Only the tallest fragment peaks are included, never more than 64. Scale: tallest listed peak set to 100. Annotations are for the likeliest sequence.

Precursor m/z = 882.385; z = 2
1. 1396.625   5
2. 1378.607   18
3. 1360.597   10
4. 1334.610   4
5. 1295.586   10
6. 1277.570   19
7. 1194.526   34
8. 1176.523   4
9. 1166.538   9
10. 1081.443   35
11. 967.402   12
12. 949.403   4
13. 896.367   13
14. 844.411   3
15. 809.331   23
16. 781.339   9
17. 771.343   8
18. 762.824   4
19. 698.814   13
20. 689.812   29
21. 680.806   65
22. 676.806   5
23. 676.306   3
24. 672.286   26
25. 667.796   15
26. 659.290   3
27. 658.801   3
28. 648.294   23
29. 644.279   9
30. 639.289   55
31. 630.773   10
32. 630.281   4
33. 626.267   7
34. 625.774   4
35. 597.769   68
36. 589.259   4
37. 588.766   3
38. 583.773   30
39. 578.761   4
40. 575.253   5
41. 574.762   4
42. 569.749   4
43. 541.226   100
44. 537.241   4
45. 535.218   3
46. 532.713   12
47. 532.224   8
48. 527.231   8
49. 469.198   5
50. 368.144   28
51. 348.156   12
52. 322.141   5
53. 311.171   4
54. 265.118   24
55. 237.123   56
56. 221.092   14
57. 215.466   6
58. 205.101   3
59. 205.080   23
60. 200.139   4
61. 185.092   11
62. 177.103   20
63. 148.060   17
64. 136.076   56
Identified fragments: y1 +E 148.060 | y2 +G 205.080 | y3 +Y 368.144 | y4 +T 469.198 | b2 +GF 205.101 | b5 +NDT 535.218 | b6 +H 672.286 | b7 +H 809.331 | b8 +S 896.367 | b9 +A 967.402 | b10 +N 1081.443 | b10(2+) 541.226 | b11 +L 1194.526 | b11(2+) 597.769 | b12 +T 1295.586 | b12(2+) 648.294 | b13 +T 1396.625 | b13(2+) 698.814 | b9-H2O 949.403 | b10-H2O(2+) 532.224 | b10-NH3(2+) 532.713 | b11-H2O 1176.523 | b11-H2O(2+) 588.766 | b11-NH3(2+) 589.259 | b12-H2O 1277.570 | b12-H2O(2+) 639.289 | b13-H2O 1378.607 | b13-H2O(2+) 689.812 | b14-H2O(2+) 771.343 | a2 177.103 | a6 644.279 | a7 781.339 | a11 1166.538 | int(YG) 221.092 | int(TY-CO) 237.123 | int(TY) 265.118 | int(TYG) 322.141 | Imm-Y 136.076
Sequence: GFNDTHHSANLTTYGE
P(correct): 99%
Calculated monoisotopic mass: 1762.7547 Da | Explained intensity: 77% | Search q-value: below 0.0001 | Protein: Bifunctional protein (Ribonuclease H/phosphoglycerate mutase) (FRAAL2221, Q0RNL6) | Organism: Frankia alni | Neutral mass: 1762.755 Da

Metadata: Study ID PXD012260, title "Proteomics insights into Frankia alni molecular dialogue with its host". The sample is from Frankia alni ACN14a. Conditions of this sample: strain: ACN14a. Proteins were proteolysed with trypsin. Recorded on Q Exactive.